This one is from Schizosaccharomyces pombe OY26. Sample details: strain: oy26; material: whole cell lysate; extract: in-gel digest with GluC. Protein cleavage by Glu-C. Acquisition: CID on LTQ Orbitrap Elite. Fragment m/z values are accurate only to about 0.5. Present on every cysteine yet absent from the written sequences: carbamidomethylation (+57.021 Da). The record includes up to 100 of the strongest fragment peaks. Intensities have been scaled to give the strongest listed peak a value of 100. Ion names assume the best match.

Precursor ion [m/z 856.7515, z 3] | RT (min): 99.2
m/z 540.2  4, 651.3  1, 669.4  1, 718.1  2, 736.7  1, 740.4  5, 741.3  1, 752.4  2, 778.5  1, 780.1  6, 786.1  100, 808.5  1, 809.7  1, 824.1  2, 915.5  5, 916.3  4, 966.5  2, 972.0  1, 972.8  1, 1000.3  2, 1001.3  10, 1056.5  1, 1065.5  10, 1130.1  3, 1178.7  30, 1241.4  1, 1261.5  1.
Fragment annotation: 540.2 [y5] | 740.4 [y7] | 741.3 [y7 iso1] | 786.1 [y22+++] | 824.1 [y23+++] | 966.5 [y9]
Peptide: VNPEEGLNCGGAYLKLLAEPTHGE
Chance of being right: 0.90
Modifications: only the fixed ones
Chemical formula: C111H174N30O38S
Calculated monoisotopic mass: 2567.2326 Da
Precursor mass error: +0.0 ppm
Share of listed intensity explained: 57%
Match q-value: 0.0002
Observed mass: 2567.233 Da